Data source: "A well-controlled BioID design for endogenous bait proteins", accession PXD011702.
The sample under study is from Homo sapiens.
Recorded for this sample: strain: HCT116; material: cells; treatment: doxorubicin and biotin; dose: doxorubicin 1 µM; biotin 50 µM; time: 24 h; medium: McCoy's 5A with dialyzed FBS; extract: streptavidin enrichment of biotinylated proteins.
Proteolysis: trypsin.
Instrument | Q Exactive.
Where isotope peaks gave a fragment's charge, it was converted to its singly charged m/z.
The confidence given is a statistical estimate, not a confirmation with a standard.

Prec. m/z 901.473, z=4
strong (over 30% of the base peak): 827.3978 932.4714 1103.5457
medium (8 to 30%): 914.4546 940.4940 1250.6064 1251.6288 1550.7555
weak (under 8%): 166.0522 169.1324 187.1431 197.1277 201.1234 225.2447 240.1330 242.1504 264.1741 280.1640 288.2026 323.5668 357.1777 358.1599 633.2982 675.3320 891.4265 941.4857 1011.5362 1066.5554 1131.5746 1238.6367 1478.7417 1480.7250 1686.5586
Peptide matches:
- EKPLYTAEPVTLEDLQLLADLFYLPYEHGPK: high, 90%
Modifications: none; Monoisotopic mass: 3601.8596 Da; Matched intensity: 73%; Cleavages seen: 8 of 30; Protein match: Protein O-GlcNAcase (OGA, O60502); Observed mass: 3601.863 Da; Peptide ends: one end was not made by the enzyme
Marked peaks: {"827.3978": "y7", "940.4940": "y8", "1103.5457": "y9", "1250.6064": "y10", "1478.7417": "y12", "1066.5554": "y18++", "932.4714": "b8", "914.4546": "b16++", "240.1330": "b2-H2O", "169.1324": "int PV-CO", "197.1277": "int PV", "201.1234": "int VT", "242.1504": "int LQ", "357.1777": "int DLQ", "358.1599": "int LED", "675.3320": "int PLYTAE"}